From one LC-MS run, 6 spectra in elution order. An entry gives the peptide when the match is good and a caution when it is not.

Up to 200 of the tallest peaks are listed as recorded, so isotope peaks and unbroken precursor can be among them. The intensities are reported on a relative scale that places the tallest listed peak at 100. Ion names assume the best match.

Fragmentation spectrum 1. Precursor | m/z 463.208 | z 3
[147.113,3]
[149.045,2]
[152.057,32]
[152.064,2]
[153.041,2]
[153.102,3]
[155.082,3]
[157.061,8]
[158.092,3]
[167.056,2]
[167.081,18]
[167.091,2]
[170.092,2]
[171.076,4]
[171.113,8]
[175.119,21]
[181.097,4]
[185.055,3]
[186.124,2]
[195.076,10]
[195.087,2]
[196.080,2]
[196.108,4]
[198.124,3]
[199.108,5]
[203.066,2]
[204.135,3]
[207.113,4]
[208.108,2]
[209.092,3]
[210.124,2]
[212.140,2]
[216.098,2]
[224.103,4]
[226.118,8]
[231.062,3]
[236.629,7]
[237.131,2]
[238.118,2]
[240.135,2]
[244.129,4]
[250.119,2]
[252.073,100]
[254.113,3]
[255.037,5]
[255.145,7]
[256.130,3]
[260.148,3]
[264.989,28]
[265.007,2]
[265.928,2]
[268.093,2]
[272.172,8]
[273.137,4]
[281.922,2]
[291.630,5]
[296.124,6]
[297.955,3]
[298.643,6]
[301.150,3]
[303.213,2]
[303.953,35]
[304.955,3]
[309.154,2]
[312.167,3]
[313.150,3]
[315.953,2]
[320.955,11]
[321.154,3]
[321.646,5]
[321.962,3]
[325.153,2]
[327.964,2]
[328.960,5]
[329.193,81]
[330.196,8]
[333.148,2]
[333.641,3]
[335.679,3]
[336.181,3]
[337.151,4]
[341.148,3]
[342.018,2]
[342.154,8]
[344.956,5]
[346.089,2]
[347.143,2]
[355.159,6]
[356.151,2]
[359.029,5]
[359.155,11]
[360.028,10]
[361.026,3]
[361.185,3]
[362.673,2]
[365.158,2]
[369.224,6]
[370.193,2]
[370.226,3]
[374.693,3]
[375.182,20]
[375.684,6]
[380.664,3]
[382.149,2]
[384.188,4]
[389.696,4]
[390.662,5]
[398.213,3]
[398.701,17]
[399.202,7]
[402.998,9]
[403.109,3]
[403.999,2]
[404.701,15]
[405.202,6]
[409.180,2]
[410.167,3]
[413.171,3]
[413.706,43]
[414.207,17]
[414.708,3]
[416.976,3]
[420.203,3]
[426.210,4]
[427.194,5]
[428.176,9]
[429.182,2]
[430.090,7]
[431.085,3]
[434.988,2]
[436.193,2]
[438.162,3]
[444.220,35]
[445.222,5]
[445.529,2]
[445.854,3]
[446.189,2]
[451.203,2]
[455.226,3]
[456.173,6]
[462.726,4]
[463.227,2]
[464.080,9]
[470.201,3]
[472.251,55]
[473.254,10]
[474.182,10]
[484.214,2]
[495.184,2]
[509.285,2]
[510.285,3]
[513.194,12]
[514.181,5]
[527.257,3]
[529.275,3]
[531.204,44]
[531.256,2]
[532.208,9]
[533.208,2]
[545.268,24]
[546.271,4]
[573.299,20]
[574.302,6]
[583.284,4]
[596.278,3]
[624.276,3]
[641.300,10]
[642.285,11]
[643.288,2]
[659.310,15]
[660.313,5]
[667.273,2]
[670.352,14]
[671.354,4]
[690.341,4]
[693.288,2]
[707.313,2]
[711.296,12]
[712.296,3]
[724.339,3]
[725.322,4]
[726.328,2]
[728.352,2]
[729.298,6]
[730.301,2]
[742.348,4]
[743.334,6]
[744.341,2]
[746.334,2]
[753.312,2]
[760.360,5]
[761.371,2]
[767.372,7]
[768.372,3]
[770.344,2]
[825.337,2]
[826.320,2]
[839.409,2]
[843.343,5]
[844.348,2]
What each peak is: 175.119 is y1, 272.172 is y2, 329.193 is y3, 444.220 is y4, 545.268 is y5, 273.137 is y5^2+, 659.310 is y6, 760.360 is y7, 244.129 is b2, 359.155 is b3, 474.182 is b4, 531.204 is b5, 729.298 is b7, 365.158 is b7^2+, 843.343 is b8, 158.092 is y1-NH3, 255.145 is y2-NH3, 312.167 is y3-NH3, 426.210 is y4-H2O, 427.194 is y4-NH3, 527.257 is y5-H2O, 641.300 is y6-H2O, 642.285 is y6-NH3, 321.154 is y6-H2O^2+, 321.646 is y6-NH3^2+, 742.348 is y7-H2O, 743.334 is y7-NH3, 420.203 is y8-H2O^2+, 226.118 is b2-H2O, 341.148 is b3-H2O, 171.076 is b3-H2O^2+, 456.173 is b4-H2O, 513.194 is b5-H2O, 514.181 is b5-NH3, 711.296 is b7-H2O, 356.151 is b7-H2O^2+, 825.337 is b8-H2O, 826.320 is b8-NH3, 413.171 is b8-H2O^2+, 446.189 is a4, 238.118 is int(GPT-H2O), 256.130 is int(GPT), 313.150 is int(PTN), 346.089 is int(DDD), 403.109 is int(DDDG), 330.196 is y3 13C, 445.222 is y4 13C, 532.208 is b5 13C, 533.208 is b5 13C2, 546.271 is y5 13C, 643.288 is y6-NH3 13C, 660.313 is y6 13C, 712.296 is b7-H2O 13C, 730.301 is b7 13C, 744.341 is y7-NH3 13C, 844.348 is b8 13C
First choice: KDDDGPTNTN[Deamidated]GPR [99%]
Calculated mass: 1386.6012 Da
Protein: Synaptosomal-associated protein (Q8T3S4)
Order not shown by the fragments: K1-D2

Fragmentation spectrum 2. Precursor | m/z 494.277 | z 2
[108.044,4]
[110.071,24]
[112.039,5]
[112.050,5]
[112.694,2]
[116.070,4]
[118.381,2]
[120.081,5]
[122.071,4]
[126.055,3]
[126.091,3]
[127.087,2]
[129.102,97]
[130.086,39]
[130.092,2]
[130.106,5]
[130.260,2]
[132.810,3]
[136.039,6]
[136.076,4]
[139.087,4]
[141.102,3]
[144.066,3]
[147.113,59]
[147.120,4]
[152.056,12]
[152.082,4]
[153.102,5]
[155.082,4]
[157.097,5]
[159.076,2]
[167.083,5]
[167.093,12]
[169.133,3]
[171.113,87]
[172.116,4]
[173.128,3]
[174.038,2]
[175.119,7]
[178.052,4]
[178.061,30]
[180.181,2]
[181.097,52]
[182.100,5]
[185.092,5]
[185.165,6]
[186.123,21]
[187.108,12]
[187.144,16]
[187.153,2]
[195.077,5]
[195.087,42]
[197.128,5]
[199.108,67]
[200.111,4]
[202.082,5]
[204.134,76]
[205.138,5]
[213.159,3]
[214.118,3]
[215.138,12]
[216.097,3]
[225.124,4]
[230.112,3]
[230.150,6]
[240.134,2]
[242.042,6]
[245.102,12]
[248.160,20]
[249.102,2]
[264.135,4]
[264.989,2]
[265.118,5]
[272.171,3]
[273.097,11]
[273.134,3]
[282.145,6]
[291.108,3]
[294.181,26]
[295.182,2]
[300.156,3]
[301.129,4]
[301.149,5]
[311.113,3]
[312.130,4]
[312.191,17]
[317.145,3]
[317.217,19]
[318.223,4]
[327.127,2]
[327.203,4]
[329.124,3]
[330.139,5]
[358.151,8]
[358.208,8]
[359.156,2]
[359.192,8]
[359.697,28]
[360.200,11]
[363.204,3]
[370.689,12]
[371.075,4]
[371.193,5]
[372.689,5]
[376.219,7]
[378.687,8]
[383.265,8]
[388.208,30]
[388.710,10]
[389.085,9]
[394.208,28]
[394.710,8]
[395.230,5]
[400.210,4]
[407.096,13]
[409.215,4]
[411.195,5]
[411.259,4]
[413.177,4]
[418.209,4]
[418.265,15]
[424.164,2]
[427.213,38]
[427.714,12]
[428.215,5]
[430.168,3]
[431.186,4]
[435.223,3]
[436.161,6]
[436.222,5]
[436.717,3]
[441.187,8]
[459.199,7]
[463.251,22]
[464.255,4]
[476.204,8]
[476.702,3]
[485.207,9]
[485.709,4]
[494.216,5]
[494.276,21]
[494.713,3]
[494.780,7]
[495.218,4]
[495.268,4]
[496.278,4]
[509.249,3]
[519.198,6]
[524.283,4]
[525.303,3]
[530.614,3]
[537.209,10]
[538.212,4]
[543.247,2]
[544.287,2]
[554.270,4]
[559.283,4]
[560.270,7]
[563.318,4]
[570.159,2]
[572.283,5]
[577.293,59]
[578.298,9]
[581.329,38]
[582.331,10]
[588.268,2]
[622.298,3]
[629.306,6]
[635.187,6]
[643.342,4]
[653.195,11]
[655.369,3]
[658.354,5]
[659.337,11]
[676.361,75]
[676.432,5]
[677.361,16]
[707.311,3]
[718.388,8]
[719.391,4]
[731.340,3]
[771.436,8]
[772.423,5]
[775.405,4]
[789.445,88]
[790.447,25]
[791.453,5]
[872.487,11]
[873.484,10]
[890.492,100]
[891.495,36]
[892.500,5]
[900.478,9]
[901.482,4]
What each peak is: 147.113 is y1, 248.160 is y2, 376.219 is y3, 463.251 is y4, 577.293 is y5, 676.361 is y6, 789.445 is y7, 395.230 is y7^2+, 890.492 is y8, 199.108 is b2, 312.191 is b3, 411.259 is b4, 525.303 is b5, 129.102 is y1-H2O, 130.086 is y1-NH3, 230.150 is y2-H2O, 358.208 is y3-H2O, 359.192 is y3-NH3, 559.283 is y5-H2O, 560.270 is y5-NH3, 658.354 is y6-H2O, 659.337 is y6-NH3, 771.436 is y7-H2O, 772.423 is y7-NH3, 872.487 is y8-H2O, 181.097 is b2-H2O, 294.181 is b3-H2O, 171.113 is a2, 383.265 is a4, 494.276 is precursor^2+, 185.165 is int(LV-CO), 186.123 is int(VN-CO), 187.144 is int(TL-CO), 197.128 is int(TL-H2O), 202.082 is int(NS), 213.159 is int(LV), 214.118 is int(VN), 215.138 is int(TL), 216.097 is int(SQ), 230.112 is int(QT), 301.149 is int(VNS), 312.130 is int(NSQ-H2O), 317.145 is int(SQT), 327.203 is int(LVN), 330.139 is int(NSQ), 431.186 is int(NSQT), 130.106 is y1-H2O 13C, 172.116 is a2 13C, 182.100 is b2-H2O 13C, 200.111 is b2 13C, 295.182 is b3-H2O 13C, 464.255 is y4 13C, 494.780 is precursor^2+ 13C, 578.298 is y5 13C, 677.361 is y6 13C, 790.447 is y7 13C, 791.453 is y7 13C2, 873.484 is y8-H2O 13C, 891.495 is y8 13C, 892.500 is y8 13C2
First choice: PTLVNSQTK [99%]
Calculated mass: 986.5397 Da
Peptide ends: one end was not made by the enzyme
Order not shown by the fragments: none

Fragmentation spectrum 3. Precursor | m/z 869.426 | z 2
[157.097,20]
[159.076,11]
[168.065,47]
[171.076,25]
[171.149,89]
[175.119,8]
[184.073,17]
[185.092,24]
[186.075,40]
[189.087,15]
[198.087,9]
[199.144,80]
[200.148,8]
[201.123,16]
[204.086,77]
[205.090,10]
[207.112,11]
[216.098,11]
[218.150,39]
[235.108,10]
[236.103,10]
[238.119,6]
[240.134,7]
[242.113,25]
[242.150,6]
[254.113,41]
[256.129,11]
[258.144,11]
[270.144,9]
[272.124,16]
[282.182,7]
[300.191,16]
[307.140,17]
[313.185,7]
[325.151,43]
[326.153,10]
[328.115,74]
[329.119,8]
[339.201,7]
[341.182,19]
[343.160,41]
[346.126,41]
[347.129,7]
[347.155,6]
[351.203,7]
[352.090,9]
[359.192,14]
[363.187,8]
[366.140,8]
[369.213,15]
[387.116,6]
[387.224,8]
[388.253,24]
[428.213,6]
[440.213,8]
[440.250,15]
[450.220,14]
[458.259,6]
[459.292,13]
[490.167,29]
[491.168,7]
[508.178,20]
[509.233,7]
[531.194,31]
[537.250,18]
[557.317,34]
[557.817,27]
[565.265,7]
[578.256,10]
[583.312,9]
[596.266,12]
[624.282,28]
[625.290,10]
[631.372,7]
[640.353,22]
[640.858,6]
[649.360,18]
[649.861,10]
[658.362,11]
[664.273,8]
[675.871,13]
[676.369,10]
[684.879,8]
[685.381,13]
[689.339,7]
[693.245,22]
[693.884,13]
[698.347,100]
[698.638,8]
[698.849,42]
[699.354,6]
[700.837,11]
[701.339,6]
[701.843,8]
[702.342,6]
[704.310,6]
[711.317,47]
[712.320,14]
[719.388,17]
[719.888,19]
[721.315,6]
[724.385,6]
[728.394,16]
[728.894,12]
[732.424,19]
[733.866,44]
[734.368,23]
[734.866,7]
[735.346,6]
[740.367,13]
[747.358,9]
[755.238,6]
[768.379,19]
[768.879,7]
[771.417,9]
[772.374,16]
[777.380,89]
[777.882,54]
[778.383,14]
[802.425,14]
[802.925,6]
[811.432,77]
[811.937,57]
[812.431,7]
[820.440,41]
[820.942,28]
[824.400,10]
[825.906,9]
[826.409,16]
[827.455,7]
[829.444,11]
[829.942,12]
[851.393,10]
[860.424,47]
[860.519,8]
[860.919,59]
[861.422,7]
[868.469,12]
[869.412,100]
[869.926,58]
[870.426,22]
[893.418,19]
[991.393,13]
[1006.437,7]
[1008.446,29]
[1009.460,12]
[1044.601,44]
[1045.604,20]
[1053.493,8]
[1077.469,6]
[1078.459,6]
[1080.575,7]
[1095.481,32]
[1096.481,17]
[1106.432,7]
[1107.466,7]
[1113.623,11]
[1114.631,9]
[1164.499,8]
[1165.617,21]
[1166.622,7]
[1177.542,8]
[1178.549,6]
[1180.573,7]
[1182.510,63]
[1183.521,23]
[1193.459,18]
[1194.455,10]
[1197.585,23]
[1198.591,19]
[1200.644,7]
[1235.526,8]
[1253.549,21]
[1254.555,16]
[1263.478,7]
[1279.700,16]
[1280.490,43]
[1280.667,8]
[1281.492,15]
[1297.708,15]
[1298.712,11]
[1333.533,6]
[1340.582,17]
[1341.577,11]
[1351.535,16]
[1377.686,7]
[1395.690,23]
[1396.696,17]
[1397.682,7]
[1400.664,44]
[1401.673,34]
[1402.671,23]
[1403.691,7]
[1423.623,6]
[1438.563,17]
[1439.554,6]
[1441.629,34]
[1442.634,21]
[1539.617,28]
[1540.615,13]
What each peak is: 218.150 is y2, 388.253 is y4, 459.292 is y5, 631.372 is y7, 732.424 is y8, 860.519 is y9, 1044.601 is y11, 1395.690 is y14, 698.347 is y14^2+, 733.866 is y15^2+, 777.380 is y16^2+, 825.906 is y17^2+, 185.092 is b2, 272.124 is b3, 343.160 is b4, 440.213 is b5, 1107.466 is b11, 704.310 is b15^2+, 201.123 is y2-NH3, 1113.623 is y12-H3PO4, 557.317 is y12-H3PO4^2+, 1297.708 is y14-H3PO4, 1377.686 is y14-H2O, 649.360 is y14-H3PO4^2+, 689.339 is y14-H2O^2+, 684.879 is y15-H3PO4^2+, 728.394 is y16-H3PO4^2+, 768.379 is y16-H2O^2+, 254.113 is b3-H2O, 325.151 is b4-H2O, 509.233 is b6-H2O, 596.266 is b7-H3PO4, 157.097 is a2, 820.440 is precursor-H3PO4^2+, 860.424 is precursor-H2O^2+, 238.119 is int(PSA-H2O), 242.150 is int(AGI), 256.129 is int(PSA), 313.185 is int(PSK), 352.090 is int(PSS[Phospho]), 664.273 is int(PSS[Phospho]PSK), 326.153 is b4-H2O 13C, 557.817 is y12-H3PO4^2+ 13C, 649.861 is y14-H3PO4^2+ 13C, 685.381 is y15-H3PO4^2+ 13C, 698.849 is y14^2+ 13C, 699.354 is y14^2+ 13C2, 728.894 is y16-H3PO4^2+ 13C, 734.368 is y15^2+ 13C, 734.866 is y15^2+ 13C2, 768.879 is y16-H2O^2+ 13C, 777.882 is y16^2+ 13C, 778.383 is y16^2+ 13C2, 820.942 is precursor-H3PO4^2+ 13C, 826.409 is y17^2+ 13C, 860.919 is precursor-H2O^2+ 13C, 861.422 is precursor-H2O^2+ 13C2, 1045.604 is y11 13C, 1114.631 is y12-H3PO4 13C, 1298.712 is y14-H3PO4 13C, 1396.696 is y14 13C
First choice: SPSAPSS[Phospho]PSKTTAAGIAK [98%]
Calculated mass: 1736.8346 Da
Peptide ends: one end was not made by the enzyme
Order not shown by the fragments: S6-S7, P8-S9, T12-A13, A17-K18

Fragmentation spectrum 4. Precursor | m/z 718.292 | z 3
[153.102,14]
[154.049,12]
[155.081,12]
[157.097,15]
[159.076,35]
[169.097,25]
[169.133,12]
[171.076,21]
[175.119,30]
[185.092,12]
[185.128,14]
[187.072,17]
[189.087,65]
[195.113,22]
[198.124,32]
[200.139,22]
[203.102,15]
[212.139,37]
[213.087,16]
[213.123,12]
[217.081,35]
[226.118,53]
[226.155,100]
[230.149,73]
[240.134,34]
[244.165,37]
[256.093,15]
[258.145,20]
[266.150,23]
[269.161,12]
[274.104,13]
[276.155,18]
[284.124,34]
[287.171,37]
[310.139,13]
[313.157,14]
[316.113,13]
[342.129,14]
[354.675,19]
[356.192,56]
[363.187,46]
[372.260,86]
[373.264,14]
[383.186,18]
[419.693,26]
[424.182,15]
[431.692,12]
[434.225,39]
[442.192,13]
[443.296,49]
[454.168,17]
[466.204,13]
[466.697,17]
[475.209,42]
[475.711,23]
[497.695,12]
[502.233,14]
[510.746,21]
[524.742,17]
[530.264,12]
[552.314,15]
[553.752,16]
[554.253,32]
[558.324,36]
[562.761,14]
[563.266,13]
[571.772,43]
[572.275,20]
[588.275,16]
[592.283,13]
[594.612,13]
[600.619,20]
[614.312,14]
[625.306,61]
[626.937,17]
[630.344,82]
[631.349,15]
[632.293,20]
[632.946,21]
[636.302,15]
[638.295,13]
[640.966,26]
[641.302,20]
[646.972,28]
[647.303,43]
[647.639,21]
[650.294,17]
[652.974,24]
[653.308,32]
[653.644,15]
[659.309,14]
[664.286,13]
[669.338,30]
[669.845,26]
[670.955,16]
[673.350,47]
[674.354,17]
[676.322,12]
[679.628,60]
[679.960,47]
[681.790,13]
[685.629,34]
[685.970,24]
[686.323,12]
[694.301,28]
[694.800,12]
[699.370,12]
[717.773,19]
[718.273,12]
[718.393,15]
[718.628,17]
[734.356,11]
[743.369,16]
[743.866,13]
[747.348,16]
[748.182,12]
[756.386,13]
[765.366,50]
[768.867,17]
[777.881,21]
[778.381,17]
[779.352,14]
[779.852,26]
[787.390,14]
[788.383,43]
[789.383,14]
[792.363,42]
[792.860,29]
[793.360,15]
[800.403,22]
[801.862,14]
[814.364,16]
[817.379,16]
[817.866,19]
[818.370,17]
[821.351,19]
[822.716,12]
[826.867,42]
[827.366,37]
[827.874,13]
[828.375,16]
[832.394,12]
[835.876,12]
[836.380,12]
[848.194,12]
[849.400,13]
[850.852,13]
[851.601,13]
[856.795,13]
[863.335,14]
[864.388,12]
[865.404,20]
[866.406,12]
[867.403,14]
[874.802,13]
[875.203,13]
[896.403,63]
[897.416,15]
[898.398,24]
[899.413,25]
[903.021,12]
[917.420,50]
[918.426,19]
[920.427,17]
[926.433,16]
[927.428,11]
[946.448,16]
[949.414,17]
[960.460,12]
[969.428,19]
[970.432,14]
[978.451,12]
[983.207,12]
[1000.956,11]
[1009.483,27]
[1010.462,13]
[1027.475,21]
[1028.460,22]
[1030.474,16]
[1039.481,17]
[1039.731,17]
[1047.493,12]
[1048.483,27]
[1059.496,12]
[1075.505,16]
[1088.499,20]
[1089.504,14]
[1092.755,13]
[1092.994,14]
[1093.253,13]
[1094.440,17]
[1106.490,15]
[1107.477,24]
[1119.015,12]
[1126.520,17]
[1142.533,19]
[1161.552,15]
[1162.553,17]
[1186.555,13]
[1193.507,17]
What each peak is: 276.155 is y2, 363.187 is y3, 434.225 is y4, 630.344 is y6, 898.398 is y8, 969.428 is y9, 1106.490 is y10, 553.752 is y10^2+, 159.076 is b2, 287.171 is b3, 454.168 is b4, 650.294 is b6, 258.145 is y2-H2O, 699.370 is y7-H3PO4, 269.161 is b3-H2O, 356.192 is b4-H3PO4, 552.314 is b6-H3PO4, 475.209 is b9-H3PO4^2+, 685.629 is precursor-H3PO4^3+, 475.711 is b9-H3PO4^2+ 13C, 631.349 is y6 13C, 970.432 is y9 13C
First choice: SAKS[Phospho]PVTS[Phospho]EHATS[Phospho]PVASEK [50%]; or SAKS[Phospho]PVT[Phospho]SEHATS[Phospho]PVASEK [20%]; or SAKS[Phospho]PVTS[Phospho]EHAT[Phospho]SPVASEK [15%]; or SAKS[Phospho]PVT[Phospho]SEHAT[Phospho]SPVASEK [5%]
Protein: Neurofilament protein (NF220, Q25388)

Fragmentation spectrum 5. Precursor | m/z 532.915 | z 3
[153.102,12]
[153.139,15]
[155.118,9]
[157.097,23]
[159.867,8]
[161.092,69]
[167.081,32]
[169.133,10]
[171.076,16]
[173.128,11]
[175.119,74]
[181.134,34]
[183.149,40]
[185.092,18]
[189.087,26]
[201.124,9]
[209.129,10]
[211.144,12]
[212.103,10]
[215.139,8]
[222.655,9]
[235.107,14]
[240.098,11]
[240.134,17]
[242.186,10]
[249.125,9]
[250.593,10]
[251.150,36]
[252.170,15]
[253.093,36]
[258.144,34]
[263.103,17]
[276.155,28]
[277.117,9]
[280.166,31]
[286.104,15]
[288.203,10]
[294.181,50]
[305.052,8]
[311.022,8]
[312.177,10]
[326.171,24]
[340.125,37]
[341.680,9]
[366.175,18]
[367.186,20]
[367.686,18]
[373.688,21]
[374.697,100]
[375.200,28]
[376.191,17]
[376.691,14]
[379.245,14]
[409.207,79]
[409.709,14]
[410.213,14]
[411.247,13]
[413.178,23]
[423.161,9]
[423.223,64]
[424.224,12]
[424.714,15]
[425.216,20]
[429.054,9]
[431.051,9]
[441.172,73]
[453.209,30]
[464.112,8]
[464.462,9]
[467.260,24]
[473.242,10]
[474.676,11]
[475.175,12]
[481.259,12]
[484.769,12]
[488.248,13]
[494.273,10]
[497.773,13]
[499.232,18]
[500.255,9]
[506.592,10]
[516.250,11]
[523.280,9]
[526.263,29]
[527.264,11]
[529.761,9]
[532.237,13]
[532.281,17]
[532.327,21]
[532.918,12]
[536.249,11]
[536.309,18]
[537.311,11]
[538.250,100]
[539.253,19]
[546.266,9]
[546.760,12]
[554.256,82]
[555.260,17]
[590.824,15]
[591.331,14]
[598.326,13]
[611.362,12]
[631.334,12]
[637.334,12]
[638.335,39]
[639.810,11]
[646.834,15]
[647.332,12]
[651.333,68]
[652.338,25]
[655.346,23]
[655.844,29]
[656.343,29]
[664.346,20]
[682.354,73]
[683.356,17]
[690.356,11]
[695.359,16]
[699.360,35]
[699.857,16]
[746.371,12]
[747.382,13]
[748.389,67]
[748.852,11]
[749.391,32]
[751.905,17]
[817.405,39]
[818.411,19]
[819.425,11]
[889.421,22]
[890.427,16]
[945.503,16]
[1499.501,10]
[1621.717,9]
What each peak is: 276.155 is y2, 423.223 is y3, 538.250 is y4, 651.333 is y5, 326.171 is y5^2+, 748.389 is y6, 374.697 is y6^2+, 499.232 is y12^3+, 189.087 is b2, 441.172 is b4, 554.256 is b5, 682.354 is b6, 341.680 is b6^2+, 258.144 is y2-H2O, 817.405 is y7-H3PO4, 409.207 is y7-H3PO4^2+, 945.503 is y8-H3PO4, 598.326 is y10-H3PO4^2+, 655.844 is y11-H3PO4^2+, 699.360 is y12-H3PO4^2+, 171.076 is b2-H2O, 286.104 is b3-H2O, 423.161 is b4-H2O, 536.249 is b5-H2O, 664.346 is b6-H2O, 376.191 is b7-H3PO4^2+, 424.714 is b8-H3PO4^2+, 481.259 is b9-H3PO4^2+, 161.092 is a2, 413.178 is a4, 526.263 is a5, 500.255 is precursor-H3PO4^3+, 532.918 is precursor^3+, 183.149 is int(PI-CO), 211.144 is int(PI), 235.107 is int(DF-CO), 242.186 is int(IK), 249.125 is int(FE-CO), 251.150 is int(HI), 253.093 is int(DH), 263.103 is int(DF), 277.117 is int(FE), 340.125 is int(SDH), 366.175 is int(DHI), 379.245 is int(HIK), 453.209 is int(SDHI), 473.242 is int(PIDF), 494.273 is int(DHIK), 375.200 is y6^2+ 13C, 376.691 is b7-H3PO4^2+ 13C, 409.709 is y7-H3PO4^2+ 13C, 410.213 is y7-H3PO4^2+ 13C2, 424.224 is y3 13C, 527.264 is a5 13C, 539.253 is y4 13C, 555.260 is b5 13C, 652.338 is y5 13C, 656.343 is y11-H3PO4^2+ 13C, 683.356 is b6 13C, 699.857 is y12-H3PO4^2+ 13C, 749.391 is y6 13C, 818.411 is y7-H3PO4 13C
First choice: TSDHIKS[Phospho]PIDFEK [99%]
Calculated mass: 1595.7233 Da
Protein: Neurofilament protein (NF220, Q25388)
Peptide ends: one end was not made by the enzyme
Order not shown by the fragments: D3-H4, E12-K13

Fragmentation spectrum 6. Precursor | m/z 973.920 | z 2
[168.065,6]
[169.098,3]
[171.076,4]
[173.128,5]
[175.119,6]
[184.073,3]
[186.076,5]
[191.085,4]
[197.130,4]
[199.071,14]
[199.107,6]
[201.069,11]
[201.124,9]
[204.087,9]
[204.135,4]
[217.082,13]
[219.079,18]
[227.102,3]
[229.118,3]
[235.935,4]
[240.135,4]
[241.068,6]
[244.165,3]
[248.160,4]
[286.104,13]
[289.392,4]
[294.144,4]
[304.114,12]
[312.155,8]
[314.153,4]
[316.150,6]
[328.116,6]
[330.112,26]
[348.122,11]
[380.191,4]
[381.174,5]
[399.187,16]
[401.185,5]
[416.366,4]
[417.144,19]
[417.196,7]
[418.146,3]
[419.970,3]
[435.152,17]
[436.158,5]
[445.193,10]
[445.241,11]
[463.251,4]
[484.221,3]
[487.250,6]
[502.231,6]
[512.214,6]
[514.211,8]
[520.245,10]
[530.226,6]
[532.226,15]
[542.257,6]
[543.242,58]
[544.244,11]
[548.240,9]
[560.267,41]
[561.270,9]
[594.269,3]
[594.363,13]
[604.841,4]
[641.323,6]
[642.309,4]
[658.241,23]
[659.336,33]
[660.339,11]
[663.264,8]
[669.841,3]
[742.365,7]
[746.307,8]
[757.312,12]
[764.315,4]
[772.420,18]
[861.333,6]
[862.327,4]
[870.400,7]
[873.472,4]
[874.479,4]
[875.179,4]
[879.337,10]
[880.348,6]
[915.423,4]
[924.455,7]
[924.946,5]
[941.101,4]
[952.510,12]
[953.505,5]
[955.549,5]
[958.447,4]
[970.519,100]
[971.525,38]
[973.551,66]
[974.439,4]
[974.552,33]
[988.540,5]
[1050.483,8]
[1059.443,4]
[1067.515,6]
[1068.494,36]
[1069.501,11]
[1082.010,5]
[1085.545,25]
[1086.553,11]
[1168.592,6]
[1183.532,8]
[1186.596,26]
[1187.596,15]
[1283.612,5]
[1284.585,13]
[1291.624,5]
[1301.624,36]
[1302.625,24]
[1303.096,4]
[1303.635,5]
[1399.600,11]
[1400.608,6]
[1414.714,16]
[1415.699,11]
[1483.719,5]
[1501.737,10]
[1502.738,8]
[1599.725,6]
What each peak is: 248.160 is y2, 463.251 is y4, 1068.494 is y9, 1183.532 is y10, 1284.585 is y11, 1399.600 is y12, 1599.725 is y14, 219.079 is b2, 348.122 is b3, 435.152 is b4, 548.240 is b5, 663.264 is b6, 764.315 is b7, 879.337 is b8, 445.241 is y4-H2O, 560.267 is y5-H2O, 659.336 is y6-H2O, 772.420 is y7-H2O, 873.472 is y8-H3PO4, 970.519 is y9-H3PO4, 1050.483 is y9-H2O, 1085.545 is y10-H3PO4, 1186.596 is y11-H3PO4, 1301.624 is y12-H3PO4, 1414.714 is y13-H3PO4, 1501.737 is y14-H3PO4, 201.069 is b2-H2O, 330.112 is b3-H2O, 417.144 is b4-H2O, 530.226 is b5-H2O, 746.307 is b7-H2O, 861.333 is b8-H2O, 1059.443 is b10-H3PO4, 191.085 is a2, 520.245 is a5, 924.946 is precursor-H3PO4^2+, 173.128 is int(SL-CO), 199.071 is int(SE-H2O), 201.124 is int(SL), 217.082 is int(SE), 229.118 is int(LD), 286.104 is int(SES-H2O), 304.114 is int(SES), 316.150 is int(SLD), 417.196 is int(SESL), 445.193 is int(ESLD), 418.146 is b4-H2O 13C, 436.158 is b4 13C, 561.270 is y5-H2O 13C, 660.339 is y6-H2O 13C, 880.348 is b8 13C, 971.525 is y9-H3PO4 13C, 1069.501 is y9 13C, 1086.553 is y10-H3PO4 13C, 1187.596 is y11-H3PO4 13C, 1302.625 is y12-H3PO4 13C, 1303.635 is y12-H3PO4 13C2, 1400.608 is y12 13C, 1502.738 is y14-H3PO4 13C
First choice: MSESLDTDPT[Phospho]LVN[Deamidated]SQTK [85%]; or other [15%]
Calculated mass: 1945.8228 Da
Order not shown by the fragments: M1-S2, P9-N13, S14-Q15, T16-K17

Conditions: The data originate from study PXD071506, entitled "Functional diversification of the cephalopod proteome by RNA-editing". The study's record names Homo sapiens and Doryteuthis pealeii. Multi-protease digestion for abundance proteomics, phosphopeptide enrichment, and solvent-shift protein stability assays; LC-MS/MS on an Orbitrap Exploris 480. For digestion, trypsin was used. Measured on Orbitrap Exploris 480 (HCD).